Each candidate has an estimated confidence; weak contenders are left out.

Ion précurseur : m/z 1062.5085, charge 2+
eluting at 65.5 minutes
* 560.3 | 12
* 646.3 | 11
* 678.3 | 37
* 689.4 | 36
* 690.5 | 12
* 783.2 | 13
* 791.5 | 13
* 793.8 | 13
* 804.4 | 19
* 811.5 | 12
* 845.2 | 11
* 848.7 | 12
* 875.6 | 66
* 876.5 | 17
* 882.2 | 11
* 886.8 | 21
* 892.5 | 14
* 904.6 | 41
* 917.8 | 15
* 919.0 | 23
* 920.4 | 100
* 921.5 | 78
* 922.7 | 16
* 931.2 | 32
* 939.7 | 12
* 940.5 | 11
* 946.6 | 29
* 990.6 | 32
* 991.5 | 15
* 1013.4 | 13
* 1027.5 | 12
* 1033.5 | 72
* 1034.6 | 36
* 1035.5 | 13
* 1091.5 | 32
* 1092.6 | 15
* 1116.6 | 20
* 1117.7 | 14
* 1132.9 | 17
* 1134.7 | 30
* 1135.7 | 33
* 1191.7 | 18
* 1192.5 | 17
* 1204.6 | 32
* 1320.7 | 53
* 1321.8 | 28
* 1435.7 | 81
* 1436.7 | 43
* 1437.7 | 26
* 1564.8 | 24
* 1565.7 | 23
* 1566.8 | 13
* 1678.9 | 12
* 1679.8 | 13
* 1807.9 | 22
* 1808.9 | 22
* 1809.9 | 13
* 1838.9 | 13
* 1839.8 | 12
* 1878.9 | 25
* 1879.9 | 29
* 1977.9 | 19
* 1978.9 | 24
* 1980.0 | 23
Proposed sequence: SGTEFRIEITGEDENEAVK
Posterior probability: 0.99
Calculated monoisotopic mass: 2123.0019 Da
Error: +0.3 ppm
Intensity explained: 70%
Bond coverage: 15 of 18
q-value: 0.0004
Taxon: Mesomycoplasma hyopneumoniae
Stretches of unproven order: S1-G2, F5-R6, A17-V18
What each peak is: y5 560.3; y6 689.4; y7 804.4; y10 1091.5; y11 1204.6; y15^2 875.6; y16 1878.9; y17 1980.0; b6 678.3; b7 791.5; b8 920.4; b9 1033.5; b10 1134.7; b11 1191.7; b12 1320.7; b13 1435.7; b14 1564.8; b15 1678.9; b16 1807.9; b16^2 904.6; b18 1977.9; b10-H2O 1116.6; a8 892.5; y16-H2O^2 or b17-H2O^2 931.2; y17^2 or y9 990.6; y6+i 690.5; b9+i 1034.6; y10+i 1092.6; b10-H2O+i 1117.7; b11+i 1192.5; b12+i 1321.8; b13+i 1436.7; b14+i 1565.7; b15+i 1679.8; b16+i 1808.9; y16+i 1879.9; b18+i 1978.9

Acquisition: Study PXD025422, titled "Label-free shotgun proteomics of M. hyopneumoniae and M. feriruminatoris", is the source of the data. Species in the dataset: Mesomycoplasma hyopneumoniae 232 and Mycoplasma feriruminatoris. Whole-proteome label-free shotgun comparison of a slow-growing mycoplasma (M. hyopneumoniae) and a fast-growing one (M. feriruminatoris) to study proteome features linked to growth rate. Cells of each species were grown in their own medium, lysed with urea or SDS buffer, with two biological replicates per condition and species. The sample: strain: 232; material: cells; medium: Hayflick medium without glucose with 0.5% sodium pyruvate; time: 48 h growth. Enzymatic digestion was performed using trypsin. MS/MS on LTQ Orbitrap Velos, fragmentation by CID. Fragment tolerance: 0.5 m/z.